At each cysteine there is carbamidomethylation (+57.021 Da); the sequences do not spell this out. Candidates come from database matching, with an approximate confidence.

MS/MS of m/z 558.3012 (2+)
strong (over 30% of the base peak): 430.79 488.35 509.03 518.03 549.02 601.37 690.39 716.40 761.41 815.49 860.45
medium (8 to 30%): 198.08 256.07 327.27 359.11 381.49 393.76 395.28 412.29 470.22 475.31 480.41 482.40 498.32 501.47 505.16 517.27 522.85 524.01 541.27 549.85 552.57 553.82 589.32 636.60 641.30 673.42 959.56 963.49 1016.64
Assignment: VGVVATNHYR [99%]
Mods: none
Molecular formula: C49H78N16O14
Monoisotopic mass: 1114.5883 Da
Mass error: -0.4 ppm
Bonds covered: 7 of 9
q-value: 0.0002
Neutral mass: 1114.588 Da
Ions assigned: 475.31 [y3], 589.32 [y4], 690.39 [y5], 761.41 [y6], 860.45 [y7], 430.79 [y7^2], 959.56 [y8], 480.41 [y8^2], 1016.64 [y9], 509.03 [y9^2], 256.07 [b3], 641.30 [b7], 327.27 [a4], 549.02 [precursor-H2O^2]

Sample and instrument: Recorded for this sample: run type: fraction series; organism: Candidatus Nanohaloarchaeum antarcticus with Halorubrum lacusprofundi (enrichment co-culture); material: cells (whole cell protein extract); extract: SDS-PAGE gel slice, in-gel trypsin digest; fraction: gel slice 95-175 kDa. enzyme=trypsin. Acquisition was done on Orbitrap Fusion Lumos. Fragments were measured at unit resolution, so match them within 0.5 m/z.